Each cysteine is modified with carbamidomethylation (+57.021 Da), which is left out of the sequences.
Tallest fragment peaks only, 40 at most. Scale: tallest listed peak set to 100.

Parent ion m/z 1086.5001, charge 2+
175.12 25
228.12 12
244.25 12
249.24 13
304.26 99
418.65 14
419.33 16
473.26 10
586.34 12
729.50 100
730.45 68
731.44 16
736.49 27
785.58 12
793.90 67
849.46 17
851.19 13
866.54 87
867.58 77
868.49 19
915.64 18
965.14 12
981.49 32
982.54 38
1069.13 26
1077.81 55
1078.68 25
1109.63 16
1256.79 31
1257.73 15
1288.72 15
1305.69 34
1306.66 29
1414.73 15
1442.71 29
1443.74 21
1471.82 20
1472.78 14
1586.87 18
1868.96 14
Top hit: INNEDN[+0.9840]SQFKDHPTLNER (favoured, 65%) or INNEDNSQFKDHPTLN[+0.9840]ER (outside chance, 20%) or INNEDNSQ[+0.9840]FKDHPTLNER (outside chance, 10%)
Localization is not certain.
Source protein: Serine/threonine-protein kinase tousled-like 1 (TLK1, Q9UKI8)
Location: 438-455
Taxon: Homo sapiens
Fragment annotation for the leading candidate: y1 at 175.12; y2 at 304.26; y6 at 729.50; y7 at 866.54; y8 at 981.49; y9 at 1109.63; y10 at 1256.79; y12 at 1471.82; y12^2 at 736.49; y13 at 1586.87; y13^2 at 793.90; b2 at 228.12; b5 at 586.34; b11 at 1306.66; b12 at 1443.74; b16 at 1868.96; y7-17 at 849.46; b11-18 at 1288.72; p-18^2 at 1077.81; y10 iso1 at 1257.73; y12 iso1 at 1472.78

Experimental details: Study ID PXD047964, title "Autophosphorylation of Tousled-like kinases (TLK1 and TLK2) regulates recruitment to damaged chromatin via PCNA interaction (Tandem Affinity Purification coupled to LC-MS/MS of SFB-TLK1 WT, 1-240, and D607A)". The sample was sourced from Homo sapiens. Sample details: strain: HEK293T; material: cells; treatment: tandem affinity purification with SFB-TLK1 bait; extract: streptavidin and S-protein affinity purified complexes. For digestion, trypsin was used. Source instrument: Orbitrap Fusion Lumos. Fragment m/z values are accurate only to about 0.5.